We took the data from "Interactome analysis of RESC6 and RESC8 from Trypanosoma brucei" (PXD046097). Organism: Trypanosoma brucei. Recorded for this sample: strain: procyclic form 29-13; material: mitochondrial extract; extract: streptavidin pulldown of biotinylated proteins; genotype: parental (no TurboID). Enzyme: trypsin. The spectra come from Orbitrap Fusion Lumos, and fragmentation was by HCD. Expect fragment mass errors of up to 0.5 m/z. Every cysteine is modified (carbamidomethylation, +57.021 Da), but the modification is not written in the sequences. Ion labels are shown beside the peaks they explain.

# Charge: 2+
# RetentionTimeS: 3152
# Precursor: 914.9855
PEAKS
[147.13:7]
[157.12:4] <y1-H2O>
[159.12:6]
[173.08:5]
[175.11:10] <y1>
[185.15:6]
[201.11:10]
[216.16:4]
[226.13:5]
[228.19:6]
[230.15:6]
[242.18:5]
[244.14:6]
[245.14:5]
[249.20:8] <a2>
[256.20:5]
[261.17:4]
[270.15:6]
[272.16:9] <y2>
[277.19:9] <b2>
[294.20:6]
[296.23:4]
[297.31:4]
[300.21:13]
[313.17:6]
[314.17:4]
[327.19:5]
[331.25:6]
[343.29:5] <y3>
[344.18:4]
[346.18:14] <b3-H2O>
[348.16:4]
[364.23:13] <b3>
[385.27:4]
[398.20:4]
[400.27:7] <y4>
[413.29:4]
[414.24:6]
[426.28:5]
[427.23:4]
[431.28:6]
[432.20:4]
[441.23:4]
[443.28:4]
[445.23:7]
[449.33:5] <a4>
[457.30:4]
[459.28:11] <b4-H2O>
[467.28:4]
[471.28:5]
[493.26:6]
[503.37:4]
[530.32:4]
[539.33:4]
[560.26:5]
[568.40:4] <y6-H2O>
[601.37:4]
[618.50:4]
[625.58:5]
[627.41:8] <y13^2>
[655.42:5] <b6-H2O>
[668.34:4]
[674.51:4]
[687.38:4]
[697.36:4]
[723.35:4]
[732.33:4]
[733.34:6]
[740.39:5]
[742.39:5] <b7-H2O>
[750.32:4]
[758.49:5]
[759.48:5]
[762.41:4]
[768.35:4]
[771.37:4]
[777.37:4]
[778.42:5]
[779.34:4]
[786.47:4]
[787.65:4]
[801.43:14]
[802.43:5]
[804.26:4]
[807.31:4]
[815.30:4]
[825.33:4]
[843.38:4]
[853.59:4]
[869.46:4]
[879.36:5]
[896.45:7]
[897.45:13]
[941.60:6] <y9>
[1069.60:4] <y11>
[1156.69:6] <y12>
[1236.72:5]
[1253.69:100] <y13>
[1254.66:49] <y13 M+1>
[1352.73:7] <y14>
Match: YLSLVPSGALQNGEGAPR
Probability correct: 99%
Modified residues: none; Calculated mass: 1827.9479 Da; Error: +4.7 ppm; Matched intensity: 42%; Protein: RING-type E3 ubiquitin transferase (Tb03.48O8.510, Q582V4); Location: 151-168; Organism: Trypanosoma brucei; Order taken from the database: Y1-L2, G8-A9, L10-E14